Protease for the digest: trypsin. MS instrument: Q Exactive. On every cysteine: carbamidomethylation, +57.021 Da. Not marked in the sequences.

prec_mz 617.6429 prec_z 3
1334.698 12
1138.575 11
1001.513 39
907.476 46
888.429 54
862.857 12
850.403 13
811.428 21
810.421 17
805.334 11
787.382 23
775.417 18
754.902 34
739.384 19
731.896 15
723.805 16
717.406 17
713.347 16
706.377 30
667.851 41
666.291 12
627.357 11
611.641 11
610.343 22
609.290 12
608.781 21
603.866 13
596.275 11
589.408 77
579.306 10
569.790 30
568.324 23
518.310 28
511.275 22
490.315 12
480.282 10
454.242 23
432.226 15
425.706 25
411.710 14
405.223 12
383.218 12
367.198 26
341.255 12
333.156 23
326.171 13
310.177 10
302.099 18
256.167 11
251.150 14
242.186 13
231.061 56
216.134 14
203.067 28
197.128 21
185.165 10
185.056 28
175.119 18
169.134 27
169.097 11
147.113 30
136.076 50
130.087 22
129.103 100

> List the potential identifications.
- DDASKPVHLTCFIGYK (confident, 99%)

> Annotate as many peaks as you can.
129.103: y1-18 | 231.061: b2 | 888.429: y7 | 136.076: immonium Y | 667.851: y11^2+ | 1001.513: y8 | 147.113: y1 | 569.790: y9^2+ | 203.067: a2 | 169.134: int. PV-28 | 367.198: y3 | 425.706: b8^2+ | 787.382: y6 | 130.087: y1-17 | 197.128: int. PV | 775.417: y13^2+ | 302.099: b3 | 713.347: b7 | 731.896: y12^2+ | 216.134: int. SK | 251.150: int. HL | 850.403: b8 | 1334.698: y11 | 611.641: precursor-18^3+ | 1138.575: y9 | 627.357: y5 | 310.177: y2 | 480.282: y4

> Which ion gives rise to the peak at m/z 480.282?
Peak m/z 480.282 -> y4: the last 4 residues (IGYK), charge 1+.

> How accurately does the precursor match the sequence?
The theoretical value, m/z 617.6417, yields a relative error of +1.9 ppm.

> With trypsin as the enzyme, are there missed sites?
No site was missed.